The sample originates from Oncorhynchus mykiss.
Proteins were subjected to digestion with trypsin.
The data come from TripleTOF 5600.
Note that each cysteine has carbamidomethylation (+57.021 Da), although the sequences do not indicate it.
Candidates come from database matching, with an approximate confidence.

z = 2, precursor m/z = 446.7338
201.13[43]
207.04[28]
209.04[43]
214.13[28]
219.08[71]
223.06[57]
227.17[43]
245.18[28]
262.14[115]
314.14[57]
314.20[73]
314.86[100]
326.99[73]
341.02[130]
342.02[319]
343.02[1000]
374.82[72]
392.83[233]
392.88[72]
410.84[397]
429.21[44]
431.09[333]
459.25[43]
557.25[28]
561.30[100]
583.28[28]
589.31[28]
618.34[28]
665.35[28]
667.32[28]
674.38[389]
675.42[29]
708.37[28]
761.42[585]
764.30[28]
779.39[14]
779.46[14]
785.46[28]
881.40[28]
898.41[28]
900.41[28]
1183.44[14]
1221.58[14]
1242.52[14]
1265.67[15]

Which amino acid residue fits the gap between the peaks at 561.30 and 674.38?
The residue mass of leucine or isoleucine (L/I) is 113.08, which matches the gap of 113.08.

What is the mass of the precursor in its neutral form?
Neutral mass: 891.453 Da; formula: (m/z − 1.00728) × 2.

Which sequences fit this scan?
MSLIWDK [85%]; alternatively something else [15%]

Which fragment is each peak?
mz,ion
219.08,b2
262.14,y2
314.20,int. SLI
561.30,y4
674.38,y5
761.42,y6